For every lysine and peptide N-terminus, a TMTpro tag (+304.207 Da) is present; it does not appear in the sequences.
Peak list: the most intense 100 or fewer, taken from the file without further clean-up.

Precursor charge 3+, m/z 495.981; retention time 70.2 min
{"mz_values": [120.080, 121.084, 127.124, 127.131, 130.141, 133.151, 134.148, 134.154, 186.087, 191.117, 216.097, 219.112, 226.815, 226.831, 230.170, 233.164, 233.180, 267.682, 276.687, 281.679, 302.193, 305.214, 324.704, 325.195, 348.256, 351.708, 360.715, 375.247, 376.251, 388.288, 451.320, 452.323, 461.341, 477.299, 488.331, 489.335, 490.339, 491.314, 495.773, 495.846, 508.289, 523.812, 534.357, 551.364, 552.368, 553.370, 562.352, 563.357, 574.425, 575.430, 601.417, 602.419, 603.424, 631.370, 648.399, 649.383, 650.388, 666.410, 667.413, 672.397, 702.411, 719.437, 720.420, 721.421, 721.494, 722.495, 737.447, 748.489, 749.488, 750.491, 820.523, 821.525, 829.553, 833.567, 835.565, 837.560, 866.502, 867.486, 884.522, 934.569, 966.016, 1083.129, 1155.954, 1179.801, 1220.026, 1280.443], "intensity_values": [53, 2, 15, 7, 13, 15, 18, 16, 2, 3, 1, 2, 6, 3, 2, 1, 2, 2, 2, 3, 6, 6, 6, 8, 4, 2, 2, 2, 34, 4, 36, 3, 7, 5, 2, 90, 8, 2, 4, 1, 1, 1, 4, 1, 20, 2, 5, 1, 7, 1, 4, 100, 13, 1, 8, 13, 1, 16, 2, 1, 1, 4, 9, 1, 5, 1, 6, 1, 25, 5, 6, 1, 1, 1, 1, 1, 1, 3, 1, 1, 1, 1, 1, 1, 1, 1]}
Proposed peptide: AIIFANTK (confidence 99%)
Modified residues: only the fixed ones
Chemical formula: C57[13C]14H118N12[15N]4O17
Calculated mass: 1484.9212 Da
Backbone bonds with an ion: 7 of 7
Order not fixed by the main ion series: none
What each peak is:
451.320  y(1) +K
552.368  y(2) +T
276.687  y(2)^2
666.410  y(3) +N
737.447  y(4) +A
884.522  y(5) +F
376.251  b(1) +A
489.335  b(2) +I
602.419  b(3) +I
749.488  b(4) +F
820.523  b(5) +A
934.569  b(6) +N
534.357  y(2)-18
267.682  y(2)-18^2
648.399  y(3)-18
649.383  y(3)-17
324.704  y(3)-18^2
325.195  y(3)-17^2
719.437  y(4)-18
720.420  y(4)-17
360.715  y(4)-17^2
866.502  y(5)-18
867.486  y(5)-17
348.256  a(1)
461.341  a(2)
574.425  a(3)
721.494  a(4)
186.087  internal AN
191.117  internal FA-28
216.097  internal NT
219.112  internal FA
120.080  imm(F)
305.214  intact tag
127.124  tag reporter
127.131  tag reporter
130.141  tag reporter
133.151  tag reporter
134.148  tag reporter
134.154  tag reporter
121.084  imm(F) M+1
452.323  y(1) M+1
490.339  b(2) M+1
553.370  y(2) M+1
575.430  a(3) M+1
603.424  b(3) M+1
650.388  y(3)-17 M+1
667.413  y(3) M+1
721.421  y(4)-17 M+1
722.495  a(4) M+1
750.491  b(4) M+1
821.525  b(5) M+1

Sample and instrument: Digest: trypsin. Acquisition instrument: Orbitrap Fusion Lumos.